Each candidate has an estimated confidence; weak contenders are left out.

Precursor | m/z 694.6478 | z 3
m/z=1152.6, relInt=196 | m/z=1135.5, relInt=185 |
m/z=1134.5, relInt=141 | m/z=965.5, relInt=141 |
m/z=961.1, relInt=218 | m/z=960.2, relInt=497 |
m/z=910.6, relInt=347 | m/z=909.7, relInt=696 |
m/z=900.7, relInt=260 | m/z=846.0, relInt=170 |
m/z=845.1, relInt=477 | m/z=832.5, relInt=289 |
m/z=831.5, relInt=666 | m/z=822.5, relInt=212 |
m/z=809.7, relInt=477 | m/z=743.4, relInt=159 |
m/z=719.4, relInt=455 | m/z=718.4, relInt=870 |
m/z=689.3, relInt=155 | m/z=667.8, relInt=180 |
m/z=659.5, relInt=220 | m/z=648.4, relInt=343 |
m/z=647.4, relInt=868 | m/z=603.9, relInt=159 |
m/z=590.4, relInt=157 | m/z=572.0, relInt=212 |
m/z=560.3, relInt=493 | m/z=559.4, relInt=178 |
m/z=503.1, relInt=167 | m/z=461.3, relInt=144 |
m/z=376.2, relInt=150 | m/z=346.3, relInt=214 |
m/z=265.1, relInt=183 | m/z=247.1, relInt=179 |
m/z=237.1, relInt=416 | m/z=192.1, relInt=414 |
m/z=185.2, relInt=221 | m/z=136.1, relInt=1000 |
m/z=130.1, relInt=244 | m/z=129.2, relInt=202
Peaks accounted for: 129.2 (y1-H2O), 130.1 (y1-NH3), 136.1 (imm. Y), 237.1 (a2), 247.1 (b2-H2O), 265.1 (b2), 346.3 (y3), 376.2 (b3-H2O), 461.3 (y4), 590.4 (y5), 647.4 (y6), 648.4 (y6 iso1), 718.4 (y7), 719.4 (y7 iso1), 809.7 (y15²⁺), 831.5 (y8), 832.5 (y8 iso1), 845.1 (y16²⁺), 909.7 (y17²⁺), 960.2 (y18²⁺), 1134.5 (b10-H2O), 1135.5 (b10-NH3), 1152.6 (b10)
What it could be: {"YTEADQYGTTVIAGEDAQK, carrying a sodium ion in place of a proton (+21.982 Da) at an undetermined site": "probable, 90%"}
Measured neutral mass: 2080.922 Da

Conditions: Enzyme: trypsin. Fragmentation was carried out by HCD, with Orbitrap Fusion as the instrument. Fragments were measured at unit resolution, so match them within 0.5 m/z.